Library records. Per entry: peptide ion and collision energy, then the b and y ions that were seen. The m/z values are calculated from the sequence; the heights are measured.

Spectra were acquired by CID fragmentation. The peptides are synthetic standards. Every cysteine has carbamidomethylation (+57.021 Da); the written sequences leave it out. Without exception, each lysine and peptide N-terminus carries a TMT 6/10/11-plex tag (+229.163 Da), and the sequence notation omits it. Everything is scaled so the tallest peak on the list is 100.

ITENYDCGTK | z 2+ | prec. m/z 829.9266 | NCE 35
343.2543=17 (b1)
376.2757=12 (y1)
444.3019=8 (b2)
477.3234=4 (y2)
534.3448=11 (y3)
573.3445=20 (b3)
658.8032=1 (y9²⁺)
687.3875=15 (b4)
694.3755=100 (y4)
809.4025=18 (y5)
850.4508=10 (b5)
965.4777=98 (b6)
972.4658=15 (y6)
1086.5087=29 (y7)
1125.5084=6 (b7)
1182.5299=5 (b8)
1215.5513=12 (y8)
1283.5775=10 (b9)
1316.5990=53 (y9)

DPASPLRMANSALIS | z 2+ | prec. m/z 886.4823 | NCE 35
345.1971=28 (b1)
513.2870=3 (b3)
584.8209=1 (b9²⁺)
600.3190=4 (b4)
641.8424=3 (b10²⁺)
685.3584=8 (b11²⁺)
720.8770=41 (b12²⁺)
777.4190=100 (b13²⁺)
806.4077=2 (y8)
810.4559=2 (b6)
833.9611=71 (b14²⁺)
1097.5975=2 (b8)
1172.6456=4 (y11)
1259.6776=2 (y12)
1427.7675=30 (y14)
1440.7467=1 (b12)
1553.8307=1 (b13)

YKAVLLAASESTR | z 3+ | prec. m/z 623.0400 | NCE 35
363.1987=15 (y3)
375.7494=15 (b2²⁺)
393.2336=5 (b1)
411.2679=45 (b3²⁺)
460.8021=95 (b4²⁺)
517.3442=100 (b5²⁺)
559.3142=15 (y11²⁺)
573.8862=90 (b6²⁺)
579.2733=20 (y5)
609.4047=80 (b7²⁺)
644.9233=20 (b8²⁺)
650.3104=25 (y6)
688.4393=20 (b9²⁺)
721.3475=40 (y7)
737.9432=15 (y12²⁺)
752.9606=5 (b10²⁺)
796.4766=10 (b11²⁺)
834.4316=25 (y8)
847.0005=5 (b12²⁺)
947.5156=30 (y9)
1046.5841=10 (y10)

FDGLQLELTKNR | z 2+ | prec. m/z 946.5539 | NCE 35
377.2386=6 (b1)
492.2656=45 (b2)
549.2870=7 (b3)
615.8720=2 (y8²⁺)
646.4198=5 (y3)
662.3711=10 (b4)
700.9248=100 (y10²⁺)
747.4675=9 (y4)
758.4382=6 (y11²⁺)
790.4297=19 (b5)
802.4766=4 (b10²⁺)
859.4981=23 (b11²⁺)
860.5515=36 (y5)
903.5137=11 (b6)
989.5941=12 (y6)
1032.5563=20 (b7)
1102.6782=14 (y7)
1145.6404=5 (b8)
1230.7367=8 (y8)
1246.6881=4 (b9)
1343.8208=3 (y9)
1400.8423=35 (y10)
1515.8693=6 (y11)
1603.9459=1 (b10)
1717.9889=7 (b11)

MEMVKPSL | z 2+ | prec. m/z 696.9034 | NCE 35
316.1867=3 (y3)
361.2107=9 (b1)
490.2533=23 (b2)
539.3137=100 (b5²⁺)
587.8401=5 (b6²⁺)
621.2938=18 (b3)
631.3561=23 (b7²⁺)
673.4446=25 (y4)
720.3622=15 (b4)
772.5130=10 (y5)
903.5535=21 (y6)
1032.5961=16 (y7)
1077.6201=7 (b5)